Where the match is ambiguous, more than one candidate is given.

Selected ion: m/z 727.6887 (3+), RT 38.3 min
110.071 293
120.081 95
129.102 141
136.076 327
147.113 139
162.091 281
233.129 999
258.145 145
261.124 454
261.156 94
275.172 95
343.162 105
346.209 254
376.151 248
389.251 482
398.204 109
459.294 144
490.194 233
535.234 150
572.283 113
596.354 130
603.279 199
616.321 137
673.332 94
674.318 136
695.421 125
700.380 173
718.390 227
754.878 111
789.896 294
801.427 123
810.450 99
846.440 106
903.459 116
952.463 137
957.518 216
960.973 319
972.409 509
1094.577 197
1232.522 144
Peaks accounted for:
147.113  y1
275.172  y2
346.209  y3
459.294  y4
596.354  y5
695.421  y6
810.450  y7
957.518  y8
1094.577  y9
616.321  y10^2
789.896  y13^2
846.440  y14^2
903.459  y15^2
960.973  y16^2
261.124  b2
376.151  b3
490.194  b4
603.279  b5
674.318  b6
129.102  y1-18
258.145  y2-17
952.463  y16-17^2
162.091  a1
233.129  a2
343.162  int(DNL)
110.071  Imm-H
120.081  Imm-F
136.076  Imm-Y
Proposed peptides:
* [Delta:H(2)C(2)]-YADNLAFEHHFDVHLAQK (probable)
Calculated mass: 2180.0439 Da | Precursor error: +0.2 ppm | Intensity explained: 73% | Backbone bonds with an ion: 15 of 17 | Precursor neutral mass: 2180.044 Da

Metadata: This sample is of Prevotella intermedia ATCC 25611 = DSM 20706 origin. Experimental condition: strain: ATCC 25611. Enzyme: trypsin. Instrument used: Orbitrap Fusion Lumos.